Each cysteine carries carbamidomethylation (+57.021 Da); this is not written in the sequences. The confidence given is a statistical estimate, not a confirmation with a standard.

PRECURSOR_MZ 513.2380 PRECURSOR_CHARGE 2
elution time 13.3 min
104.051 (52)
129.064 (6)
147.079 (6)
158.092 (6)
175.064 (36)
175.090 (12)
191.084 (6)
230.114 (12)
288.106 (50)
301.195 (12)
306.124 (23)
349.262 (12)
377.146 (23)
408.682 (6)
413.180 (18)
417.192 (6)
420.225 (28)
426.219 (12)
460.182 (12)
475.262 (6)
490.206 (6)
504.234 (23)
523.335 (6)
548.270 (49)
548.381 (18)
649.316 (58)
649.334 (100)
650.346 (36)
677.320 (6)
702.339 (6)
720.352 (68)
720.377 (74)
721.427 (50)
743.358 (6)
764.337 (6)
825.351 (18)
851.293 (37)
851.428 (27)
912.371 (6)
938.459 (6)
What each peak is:
649.334: y6
720.352: y7
104.051: M immonium
288.106: b3-18
548.270: y5
175.064: b2
650.346: y6 isotope
420.225: y4
851.428: y8
306.124: b3
377.146: b4
504.234: parent-18(2+)
230.114: internal-TQ
426.219: y8(2+)
460.182: b5-18
147.079: a2
158.092: y1-17
417.192: y8-18(2+)
677.320: b7
702.339: y7-18
764.337: b8
938.459: y9
Peptide: SSMATQASSR
Confidence: very strong, 99%
Formula: C38H68N14O17S | Mass error: +0.7 ppm | Intensity explained: 62% | Backbone bonds with an ion: 8 of 9 | Neutral mass: 1024.461 Da | Order taken from the database: S9-R10

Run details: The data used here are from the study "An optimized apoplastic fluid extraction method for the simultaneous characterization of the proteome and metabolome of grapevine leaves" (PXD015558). Source species: Vitis vinifera. Recorded for this sample: material: leaf apoplastic fluid; extract: apoplastic proteins, methanol/ammonium acetate precipitated, in-gel trypsin digest. Proteolysis was carried out with trypsin. The experiment used TripleTOF 6600 as its mass spectrometer.